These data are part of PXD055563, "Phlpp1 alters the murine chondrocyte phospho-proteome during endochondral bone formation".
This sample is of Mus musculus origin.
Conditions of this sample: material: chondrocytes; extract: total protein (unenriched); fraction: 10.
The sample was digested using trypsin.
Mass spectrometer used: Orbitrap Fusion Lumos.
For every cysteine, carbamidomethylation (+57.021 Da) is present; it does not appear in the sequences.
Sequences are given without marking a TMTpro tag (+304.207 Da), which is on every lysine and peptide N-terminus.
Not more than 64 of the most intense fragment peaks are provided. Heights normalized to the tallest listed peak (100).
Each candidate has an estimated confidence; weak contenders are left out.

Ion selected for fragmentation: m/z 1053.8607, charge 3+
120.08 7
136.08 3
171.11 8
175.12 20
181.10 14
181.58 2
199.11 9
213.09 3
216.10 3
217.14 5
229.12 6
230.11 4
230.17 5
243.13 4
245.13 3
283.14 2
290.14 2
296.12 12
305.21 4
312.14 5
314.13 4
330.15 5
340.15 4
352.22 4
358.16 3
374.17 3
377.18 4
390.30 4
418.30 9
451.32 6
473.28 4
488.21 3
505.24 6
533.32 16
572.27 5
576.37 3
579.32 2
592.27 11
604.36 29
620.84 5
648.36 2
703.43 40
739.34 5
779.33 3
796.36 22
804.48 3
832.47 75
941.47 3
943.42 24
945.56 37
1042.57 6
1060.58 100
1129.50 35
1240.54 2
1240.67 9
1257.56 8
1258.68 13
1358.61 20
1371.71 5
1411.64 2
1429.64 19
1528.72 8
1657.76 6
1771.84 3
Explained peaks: y1 +R = 175.12 | y2 +D = 290.14 | y3 +S = 377.18 | y4 +Q = 505.24 | y5 +S = 592.27 | y6 +F = 739.34 | y7 +G = 796.36 | y8 +F = 943.42 | y9 +W = 1129.50 | y10 +Q = 1257.56 | y11 +T = 1358.61 | y12 +A = 1429.64 | y13 +V = 1528.72 | y14 +E = 1657.76 | b1 +I = 418.30 | b2 +D = 533.32 | b3 +A = 604.36 | b4 +V = 703.43 | b5 +E = 832.47 | b6 +I = 945.56 | b7 +D = 1060.58 | b9 +PT = 1258.68 | y4-NH3 = 488.21 | y7-NH3 = 779.33 | y10-NH3 = 1240.54 | y12-H2O = 1411.64 | b7-H2O = 1042.57 | b9-H2O = 1240.67 | b10-H2O = 1371.71 | a1 = 390.30 | a3 = 576.37 | a5 = 804.48 | int. AV = 171.11 | int. PT-H2O = 181.10 | int. PT = 199.11 | int. DP = 213.09 | int. SQ = 216.10 | int. ML-CO = 217.14 | int. VE = 229.12 | int. TQ = 230.11 | int. EI = 243.13 | int. ML = 245.13 | int. DPT-H2O = 296.12 | int. PTM-H2O = 312.14 | int. DPT = 314.13 | int. PTM = 330.15 | int. EID-H2O = 340.15 | int. EID = 358.16 | int. MLE = 374.17 | int. PTMLE = 572.27 | immonium F = 120.08 | tag ion = 305.21
Putative IDs: {"IDAVEIDPTMLEVATQWFGFSQSDR": 0.99}
Mods: only the fixed ones | Chemical formula: C135[13C]7H216N32[15N]2O45S | Theoretical neutral mass: 3158.5555 Da | Error: +1.5 ppm | Matched intensity: 94% | Bonds covered: 22 of 24 | Protein match: eEF1A lysine and N-terminal methyltransferase (Mettl13, Q91YR5) | Protein positions: 521-545 | Species: Mus musculus | Neutral mass: 3158.560 Da | Residues whose order the peaks leave open: P8-T9, M10-L11